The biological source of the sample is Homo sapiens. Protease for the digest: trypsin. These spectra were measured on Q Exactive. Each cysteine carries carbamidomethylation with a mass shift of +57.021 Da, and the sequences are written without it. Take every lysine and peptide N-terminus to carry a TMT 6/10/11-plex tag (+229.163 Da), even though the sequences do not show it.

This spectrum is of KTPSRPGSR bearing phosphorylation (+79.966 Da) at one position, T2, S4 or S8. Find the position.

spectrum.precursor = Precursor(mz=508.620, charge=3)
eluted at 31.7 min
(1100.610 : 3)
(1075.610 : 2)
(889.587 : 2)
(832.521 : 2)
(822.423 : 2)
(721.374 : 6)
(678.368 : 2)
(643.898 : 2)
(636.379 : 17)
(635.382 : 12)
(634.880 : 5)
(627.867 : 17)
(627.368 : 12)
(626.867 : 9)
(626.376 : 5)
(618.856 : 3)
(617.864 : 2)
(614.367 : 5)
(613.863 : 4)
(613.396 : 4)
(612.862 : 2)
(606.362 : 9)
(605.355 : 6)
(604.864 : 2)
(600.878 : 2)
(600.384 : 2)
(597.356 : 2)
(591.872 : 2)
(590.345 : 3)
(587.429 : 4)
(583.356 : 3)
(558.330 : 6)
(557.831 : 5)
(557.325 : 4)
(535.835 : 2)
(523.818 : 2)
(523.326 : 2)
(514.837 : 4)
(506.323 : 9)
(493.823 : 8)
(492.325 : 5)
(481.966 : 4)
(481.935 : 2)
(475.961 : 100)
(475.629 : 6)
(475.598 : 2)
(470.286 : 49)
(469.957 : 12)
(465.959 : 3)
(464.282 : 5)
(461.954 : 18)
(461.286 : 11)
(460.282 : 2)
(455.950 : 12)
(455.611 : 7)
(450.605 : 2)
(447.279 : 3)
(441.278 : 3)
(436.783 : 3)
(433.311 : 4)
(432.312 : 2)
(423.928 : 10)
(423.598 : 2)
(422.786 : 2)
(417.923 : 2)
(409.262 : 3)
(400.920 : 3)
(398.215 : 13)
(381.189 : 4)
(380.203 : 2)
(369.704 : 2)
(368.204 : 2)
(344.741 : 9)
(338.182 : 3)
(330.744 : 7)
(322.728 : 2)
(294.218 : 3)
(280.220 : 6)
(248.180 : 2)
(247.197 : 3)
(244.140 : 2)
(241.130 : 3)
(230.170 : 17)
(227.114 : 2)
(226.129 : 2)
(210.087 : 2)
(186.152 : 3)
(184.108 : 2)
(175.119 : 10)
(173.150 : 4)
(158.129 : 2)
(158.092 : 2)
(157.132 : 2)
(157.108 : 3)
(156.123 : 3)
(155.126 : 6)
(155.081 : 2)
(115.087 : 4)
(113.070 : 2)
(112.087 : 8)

The signal assigned to b4^2 at 436.783, b5^2 at 514.837 and b7^2 at 591.872 is compatible with S8 and not with S4. It is S8, and not T2, that fits b2^2 at 344.741, b4^2 at 436.783 and b5^2 at 514.837. S8 carries the modification: KTPSRPGS[Phospho]R.

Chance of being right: 0.99
Annotation: y1 (175.119) | b1 (587.429) | b1^2 (294.218) | b2^2 (344.741) | b4^2 (436.783) | b5^2 (514.837) | b7^2 (591.872) | y1-H2O (157.108) | y1-NH3 (158.092) | y2-H3PO4 (244.140) | y4-H3PO4 (398.215) | y7-H3PO4^2 (369.704) | b5-NH3^2 (506.323) | b7-NH3^2 (583.356) | prec-H3PO4^3 (475.961) | immonium R-NH3 (112.087) | cleaved tag (230.170)